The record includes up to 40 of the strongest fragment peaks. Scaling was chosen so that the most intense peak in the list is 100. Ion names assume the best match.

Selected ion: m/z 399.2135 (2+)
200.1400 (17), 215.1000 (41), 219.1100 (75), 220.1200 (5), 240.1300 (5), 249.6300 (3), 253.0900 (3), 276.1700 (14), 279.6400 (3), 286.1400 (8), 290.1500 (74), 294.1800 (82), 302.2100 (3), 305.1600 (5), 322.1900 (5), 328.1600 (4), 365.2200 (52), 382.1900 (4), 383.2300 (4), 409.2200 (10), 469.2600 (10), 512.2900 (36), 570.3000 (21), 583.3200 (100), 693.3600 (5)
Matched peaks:
294.1800: y2 +FK
365.2200: y3 +A
512.2900: y4 +F
583.3200: y5 +A
215.1000: b2 +DV
286.1400: b3 +A
276.1700: y2-H2O
290.1500: int(AFA)
Match: DVAFAFK, probability 65%
Neutral mass: 796.412 Da

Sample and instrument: Sample from Rattus norvegicus. Protease for the digest: trypsin. Spectrometer: Q Exactive HF-X.